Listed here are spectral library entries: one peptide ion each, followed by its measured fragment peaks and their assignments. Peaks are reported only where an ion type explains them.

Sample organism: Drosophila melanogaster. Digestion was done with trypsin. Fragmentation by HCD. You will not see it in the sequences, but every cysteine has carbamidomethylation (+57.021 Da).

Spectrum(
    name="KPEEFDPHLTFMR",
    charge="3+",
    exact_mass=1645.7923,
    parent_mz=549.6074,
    mz=[110.072,120.082,175.120,199.109,207.125,209.129,223.156,226.156,227.103,235.120,251.151,263.104,289.134,337.188,348.204,356.146,402.715,451.241,453.230,554.278,618.243,667.363,728.326,729.316,746.339,804.422,901.476],
    intensity=[41,35,17,10,15,4,7,12,13,67,11,4,4,8,7,14,37,24,8,54,27,100,14,10,52,20,23],
    ion=["Imm-H","Imm-F","y1","int PE-CO","int PH-CO","b2-NH3","int HL-CO","b2","int PE","int PH","int HL","int FD","y2-NH3","b3-H2O","int PHL","int PEE","y6++","y7++","y3","y4","int PEEFD","y5","b6-H2O","b6-NH3","b6","y6","y7"]
)
How sure: 99%

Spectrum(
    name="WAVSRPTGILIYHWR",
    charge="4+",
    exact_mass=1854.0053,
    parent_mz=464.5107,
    mz=[110.072,136.076,159.092,175.120,230.130,258.124,301.131,361.200,498.259,661.324,749.918,774.409,887.493,951.516,1064.593],
    intensity=[32,58,77,30,15,7,8,27,50,100,7,58,27,7,9],
    ion=["Imm-H","Imm-Y","Imm-W","y1","a2","b2","int YH","y2","y3","y4","y12++","y5","y6","b9-NH3","b10-NH3"]
)
How sure: 99%